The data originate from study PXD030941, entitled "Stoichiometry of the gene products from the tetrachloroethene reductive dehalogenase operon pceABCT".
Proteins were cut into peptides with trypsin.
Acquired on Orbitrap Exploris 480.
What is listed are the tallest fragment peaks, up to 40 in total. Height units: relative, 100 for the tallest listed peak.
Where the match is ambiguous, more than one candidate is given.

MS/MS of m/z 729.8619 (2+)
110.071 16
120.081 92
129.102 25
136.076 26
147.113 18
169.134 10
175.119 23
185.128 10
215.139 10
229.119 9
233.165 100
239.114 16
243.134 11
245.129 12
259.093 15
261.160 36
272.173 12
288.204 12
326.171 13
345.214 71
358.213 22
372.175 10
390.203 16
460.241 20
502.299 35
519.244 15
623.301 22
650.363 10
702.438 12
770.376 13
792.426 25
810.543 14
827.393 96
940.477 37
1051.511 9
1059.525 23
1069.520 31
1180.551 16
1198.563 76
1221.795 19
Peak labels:
147.113	y1
345.214	y3
460.241	y4
623.301	y5
770.376	y6
827.393	y7
940.477	y8
1069.520	y9
1198.563	y10
261.160	b2
390.203	b3
519.244	b4
129.102	y1-H2O
1051.511	y9-H2O
1180.551	y10-H2O
233.165	a2
215.139	internal-IE-CO
243.134	internal-IE
259.093	internal-EE
372.175	internal-IEE
120.081	imm. F
136.076	imm. Y
Peptide candidates:
  FIEEIGFYDPTK [near certain, 99%]
Elemental formula: C70H99N13O21; Calculated monoisotopic mass: 1457.7078 Da; Share of listed intensity explained: 72%; Bonds covered: 9 of 11; Order not shown by the fragments: F1-I2, P10-T11